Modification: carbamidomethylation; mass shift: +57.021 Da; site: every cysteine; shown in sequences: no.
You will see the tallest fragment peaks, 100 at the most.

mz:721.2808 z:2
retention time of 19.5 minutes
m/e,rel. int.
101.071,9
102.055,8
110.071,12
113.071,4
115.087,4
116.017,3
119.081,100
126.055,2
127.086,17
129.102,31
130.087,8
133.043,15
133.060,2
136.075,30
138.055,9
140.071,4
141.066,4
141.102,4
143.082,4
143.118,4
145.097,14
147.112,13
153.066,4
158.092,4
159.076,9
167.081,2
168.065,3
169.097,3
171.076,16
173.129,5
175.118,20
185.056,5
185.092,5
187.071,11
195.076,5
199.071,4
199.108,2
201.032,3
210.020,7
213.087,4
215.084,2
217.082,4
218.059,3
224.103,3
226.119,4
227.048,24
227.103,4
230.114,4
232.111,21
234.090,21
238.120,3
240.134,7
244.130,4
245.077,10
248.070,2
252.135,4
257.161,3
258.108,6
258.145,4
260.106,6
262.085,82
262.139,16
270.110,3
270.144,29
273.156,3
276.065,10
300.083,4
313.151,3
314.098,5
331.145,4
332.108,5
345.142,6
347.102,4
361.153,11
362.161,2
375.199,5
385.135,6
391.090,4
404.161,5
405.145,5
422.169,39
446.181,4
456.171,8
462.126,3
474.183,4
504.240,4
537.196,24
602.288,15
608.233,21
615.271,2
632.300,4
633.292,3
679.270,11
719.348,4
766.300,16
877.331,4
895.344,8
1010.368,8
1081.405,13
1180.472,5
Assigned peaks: [(147.112, "y1 +K"), (262.139, "y2 +D"), (422.169, "y3 +C"), (537.196, "y4 +D"), (608.233, "y5 +A"), (679.270, "y6 +A"), (766.300, "y7 +S"), (895.344, "y8 +E"), (1010.368, "y9 +D"), (1081.405, "y10 +A"), (1180.472, "y11 +V"), (262.085, "b2 +TC"), (361.153, "b3 +V"), (129.102, "y1-H2O"), (130.087, "y1-NH3"), (244.130, "y2-H2O"), (404.161, "y3-H2O"), (405.145, "y3-NH3"), (877.331, "y8-H2O"), (234.090, "a2"), (230.114, "internal-SAA"), (258.108, "internal-AAD"), (314.098, "internal-DES-H2O"), (331.145, "internal-CVA"), (332.108, "internal-DES"), (345.142, "internal-SAAD"), (347.102, "internal-ADC"), (391.090, "internal-DCD"), (462.126, "internal-ADCD"), (102.055, "immonium E"), (133.043, "immonium C(cam)")]
Assignment: TCVADESAADCDK
Chance of being right: 0.99
Next best: none
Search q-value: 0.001
Species: Vicugna pacos
Measured neutral mass: 1440.547 Da

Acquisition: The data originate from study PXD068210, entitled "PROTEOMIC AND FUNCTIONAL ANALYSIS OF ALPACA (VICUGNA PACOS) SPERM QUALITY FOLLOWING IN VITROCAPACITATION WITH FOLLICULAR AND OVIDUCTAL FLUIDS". Sample species: Vicugna pacos. The sample: material: follicular fluid; time: preovulatory (7-9 mm follicles). The peptides result from digestion with trypsin. The peptide ions were fragmented by HCD; the mass spectrometer was Q Exactive.